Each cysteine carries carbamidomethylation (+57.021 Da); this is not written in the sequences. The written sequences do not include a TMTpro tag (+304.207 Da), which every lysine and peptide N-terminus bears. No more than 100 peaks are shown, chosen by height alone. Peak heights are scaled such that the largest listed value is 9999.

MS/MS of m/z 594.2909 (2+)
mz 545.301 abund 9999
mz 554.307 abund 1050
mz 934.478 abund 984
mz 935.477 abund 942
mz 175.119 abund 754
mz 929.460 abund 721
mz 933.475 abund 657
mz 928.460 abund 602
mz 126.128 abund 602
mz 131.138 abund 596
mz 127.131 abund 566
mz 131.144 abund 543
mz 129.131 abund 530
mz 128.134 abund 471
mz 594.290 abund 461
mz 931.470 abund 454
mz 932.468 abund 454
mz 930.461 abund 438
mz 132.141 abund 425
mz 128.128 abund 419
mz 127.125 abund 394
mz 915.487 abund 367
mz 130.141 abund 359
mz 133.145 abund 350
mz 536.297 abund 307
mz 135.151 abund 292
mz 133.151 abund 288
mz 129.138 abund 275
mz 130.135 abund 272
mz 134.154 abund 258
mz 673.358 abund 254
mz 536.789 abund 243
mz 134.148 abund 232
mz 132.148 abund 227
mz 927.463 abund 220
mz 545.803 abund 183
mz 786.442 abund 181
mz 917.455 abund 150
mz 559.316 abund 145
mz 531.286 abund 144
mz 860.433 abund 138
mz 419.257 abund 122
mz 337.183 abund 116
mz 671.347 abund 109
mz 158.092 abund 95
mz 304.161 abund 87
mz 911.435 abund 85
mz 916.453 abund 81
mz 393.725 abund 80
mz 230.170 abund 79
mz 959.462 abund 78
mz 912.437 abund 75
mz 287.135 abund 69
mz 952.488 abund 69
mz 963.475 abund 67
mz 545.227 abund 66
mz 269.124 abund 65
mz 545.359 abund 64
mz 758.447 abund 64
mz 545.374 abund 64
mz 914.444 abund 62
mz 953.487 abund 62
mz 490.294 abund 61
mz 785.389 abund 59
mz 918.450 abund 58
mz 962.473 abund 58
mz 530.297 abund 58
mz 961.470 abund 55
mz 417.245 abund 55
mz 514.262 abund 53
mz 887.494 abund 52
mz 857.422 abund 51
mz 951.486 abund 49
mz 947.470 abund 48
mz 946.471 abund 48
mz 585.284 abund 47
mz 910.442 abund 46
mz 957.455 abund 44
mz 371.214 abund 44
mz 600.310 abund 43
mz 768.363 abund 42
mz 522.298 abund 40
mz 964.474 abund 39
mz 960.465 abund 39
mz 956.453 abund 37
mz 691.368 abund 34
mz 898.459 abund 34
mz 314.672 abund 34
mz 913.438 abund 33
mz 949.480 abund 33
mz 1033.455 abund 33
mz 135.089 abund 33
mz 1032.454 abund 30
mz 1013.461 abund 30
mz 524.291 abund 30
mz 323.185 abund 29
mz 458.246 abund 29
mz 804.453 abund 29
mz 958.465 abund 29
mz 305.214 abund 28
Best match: NAS[Phospho]NLER
Conf.: 0.99
Chemical formula: C39[13C]7H80N13[15N]2O19P; Theoretical neutral mass: 1186.5668 Da; Cleavages seen: 6 of 6
Labelled peaks: 175.119 y1 | 304.161 y2 | 417.245 y3 | 531.286 y4 | 419.257 b1 | 490.294 b2 | 1013.461 b6 | 158.092 y1-NH3 | 287.135 y2-NH3 | 514.262 y4-NH3 | 600.310 y5-H3PO4 | 671.347 y6-H3PO4 | 559.316 b3-H3PO4 | 673.358 b4-H3PO4 | 786.442 b5-H3PO4 | 915.487 b6-H3PO4 | 545.301 precursor-H3PO4 2+ | 585.284 precursor-H2O 2+ | 594.290 precursor 2+ | 305.214 cleaved tag | 126.128 tag reporter | 127.125 tag reporter | 127.131 tag reporter | 128.128 tag reporter | 128.134 tag reporter | 129.131 tag reporter | 129.138 tag reporter | 130.135 tag reporter | 130.141 tag reporter | 131.138 tag reporter | 131.144 tag reporter | 132.141 tag reporter | 132.148 tag reporter | 133.145 tag reporter | 133.151 tag reporter | 134.148 tag reporter | 134.154 tag reporter | 135.151 tag reporter | 545.803 precursor-H3PO4 2+ 13C

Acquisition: The sample material stems from Homo sapiens. The sample: run type: fraction series; extract: Fe-NTA phosphopeptide enrichment; fraction: 7. Digest: trypsin. Acquired on Orbitrap Ascend with HCD.